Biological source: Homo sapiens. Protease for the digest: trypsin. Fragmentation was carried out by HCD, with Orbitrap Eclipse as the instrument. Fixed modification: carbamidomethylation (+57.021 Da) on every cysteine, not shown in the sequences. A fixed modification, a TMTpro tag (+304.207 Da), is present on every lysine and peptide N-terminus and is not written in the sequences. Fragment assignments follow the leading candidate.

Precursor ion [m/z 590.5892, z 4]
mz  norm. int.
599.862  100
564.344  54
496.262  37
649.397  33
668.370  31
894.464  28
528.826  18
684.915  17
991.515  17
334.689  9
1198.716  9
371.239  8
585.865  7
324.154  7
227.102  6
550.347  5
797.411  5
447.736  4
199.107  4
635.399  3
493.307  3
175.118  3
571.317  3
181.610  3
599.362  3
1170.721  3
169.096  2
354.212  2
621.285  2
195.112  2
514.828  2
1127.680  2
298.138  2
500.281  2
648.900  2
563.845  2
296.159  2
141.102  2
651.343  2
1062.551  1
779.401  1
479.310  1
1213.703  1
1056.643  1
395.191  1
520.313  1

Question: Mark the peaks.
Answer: 141.10: int. AP-28; 169.10: int. AP; 175.12: y1; 195.11: int. PP; 199.11: int. PE-28; 227.10: int. PE; 298.14: int. EPA; 324.15: int. PPE; 334.69: y6^2+; 354.21: y3-17; 371.24: y3; 395.19: int. APPE; 447.74: y8^2+; 493.31: b7^2+; 496.26: y9^2+; 500.28: y4; 520.31: b8-17^2+; 528.83: b8^2+; 564.34: b9^2+; 571.32: y5; 599.86: b10^2+; 621.29: int. PPEPAE; 649.40: b11^2+; 651.34: y6-17; 668.37: y6; 684.92: b12^2+; 779.40: y7-18; 797.41: y7; 894.46: y8; 991.52: y9; 1056.64: b8; 1062.55: y10; 1127.68: b9; 1170.72: a10; 1198.72: b10

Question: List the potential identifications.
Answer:
1. VRPGSALAAAVAPPEPAEPVR [99%]

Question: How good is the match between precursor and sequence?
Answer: Calculation gives m/z 590.5909, hence an error of -2.8 ppm.

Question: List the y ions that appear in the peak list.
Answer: y1, y3, y4, y5, y6, y7, y8, y9 and y10.

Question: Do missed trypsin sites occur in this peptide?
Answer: Missed cleavages: none.